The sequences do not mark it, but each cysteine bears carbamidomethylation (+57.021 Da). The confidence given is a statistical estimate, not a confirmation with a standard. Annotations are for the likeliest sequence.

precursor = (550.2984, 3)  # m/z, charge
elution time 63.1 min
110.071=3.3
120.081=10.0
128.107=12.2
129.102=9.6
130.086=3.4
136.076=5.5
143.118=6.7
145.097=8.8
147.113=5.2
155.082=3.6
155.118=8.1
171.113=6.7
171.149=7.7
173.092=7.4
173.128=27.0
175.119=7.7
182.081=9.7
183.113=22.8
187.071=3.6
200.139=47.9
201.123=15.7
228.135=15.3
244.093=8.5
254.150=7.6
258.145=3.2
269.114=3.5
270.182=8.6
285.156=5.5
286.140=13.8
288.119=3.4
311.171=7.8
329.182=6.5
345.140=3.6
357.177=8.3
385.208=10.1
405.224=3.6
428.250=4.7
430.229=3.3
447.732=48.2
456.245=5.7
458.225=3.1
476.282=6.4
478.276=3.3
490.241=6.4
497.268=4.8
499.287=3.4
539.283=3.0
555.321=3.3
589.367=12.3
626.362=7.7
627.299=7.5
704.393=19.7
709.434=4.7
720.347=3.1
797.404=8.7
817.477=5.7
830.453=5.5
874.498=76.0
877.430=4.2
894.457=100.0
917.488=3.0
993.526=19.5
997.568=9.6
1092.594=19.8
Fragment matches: 110.07 [immonium H], 143.12 [internal GI-CO], 145.10 [internal TA-CO], 155.08 [internal PG], 171.11 [internal GI], 173.09 [internal TA], 173.13 [a2], 175.12 [y1], 183.11 [b2-H2O], 187.07 [internal AD], 201.12 [b2], 244.09 [internal ADG], 254.15 [b3-H2O], 270.18 [internal GIV], 286.14 [internal DGI], 288.12 [internal TAD], 345.14 [internal TADG], 357.18 [internal ADGI], 385.21 [internal DGIV], 405.22 [internal PGLH], 447.73 [y7++], 490.24 [y3], 497.27 [y8++], 539.28 [b6-H2O], 627.30 [y4], 720.35 [internal PGLHWE], 797.40 [y6], 877.43 [y7-NH3], 894.46 [y7], 993.53 [y8], 1092.59 [y9]
Hits:
1) VTADGIVVPGLHWER | 0.99
Formula: C75H117N21O21
Calculated monoisotopic mass: 1647.8733 Da
Precursor mass error: +0.0 ppm
Matched intensity: 55%
Backbone bonds with an ion: 8 of 14
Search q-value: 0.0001
Order not shown by the fragments: V1-T2, A3-I6, G10-L11, W13-E14

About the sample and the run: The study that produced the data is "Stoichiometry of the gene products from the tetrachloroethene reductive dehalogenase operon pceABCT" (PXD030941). Species: Dehalobacter restrictus. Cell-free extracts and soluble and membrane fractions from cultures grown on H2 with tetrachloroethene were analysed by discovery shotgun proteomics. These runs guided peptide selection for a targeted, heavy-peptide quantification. For digestion, trypsin was used. Fragmentation: HCD; instrument: Orbitrap Exploris 480.